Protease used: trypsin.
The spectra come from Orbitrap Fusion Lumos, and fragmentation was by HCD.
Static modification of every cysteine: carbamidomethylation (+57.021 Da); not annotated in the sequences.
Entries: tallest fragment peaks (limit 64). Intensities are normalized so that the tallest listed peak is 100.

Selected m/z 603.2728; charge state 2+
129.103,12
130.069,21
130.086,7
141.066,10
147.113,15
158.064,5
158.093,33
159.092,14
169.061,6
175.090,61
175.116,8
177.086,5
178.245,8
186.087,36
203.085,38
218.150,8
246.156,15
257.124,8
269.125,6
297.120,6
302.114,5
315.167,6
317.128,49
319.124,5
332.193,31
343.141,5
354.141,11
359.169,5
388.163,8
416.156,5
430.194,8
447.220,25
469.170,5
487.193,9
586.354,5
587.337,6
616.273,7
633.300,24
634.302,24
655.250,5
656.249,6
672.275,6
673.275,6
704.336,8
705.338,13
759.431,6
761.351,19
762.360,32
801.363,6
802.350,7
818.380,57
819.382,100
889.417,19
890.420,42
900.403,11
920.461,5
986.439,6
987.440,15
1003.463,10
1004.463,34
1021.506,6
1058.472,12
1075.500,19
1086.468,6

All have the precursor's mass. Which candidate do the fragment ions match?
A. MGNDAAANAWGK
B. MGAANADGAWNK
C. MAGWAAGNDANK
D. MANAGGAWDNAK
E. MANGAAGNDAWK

D
b and y ions matched to peaks: 1 for A, 2 for B, 5 for C, 13 for D and 7 for E.

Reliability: confident, 99%
Peaks accounted for: 129.103 -> y1-H2O, 130.086 -> y1-NH3, 147.113 -> y1, 158.093 -> int(AN-CO), 159.092 -> immonium W, 175.090 -> a2, 186.087 -> int(AN), 203.085 -> b2, 218.150 -> y2, 257.124 -> int(ANA), 302.114 -> int(WD), 315.167 -> y3-NH3, 317.128 -> b3, 332.193 -> y3, 388.163 -> b4, 416.156 -> int(WDN), 430.194 -> y4-NH3, 447.220 -> y4, 487.193 -> int(AWDN), 616.273 -> y5-NH3, 633.300 -> y5, 704.336 -> y6, 761.351 -> y7, 818.380 -> y8, 889.417 -> y9, 986.439 -> y10-NH3, 1003.463 -> y10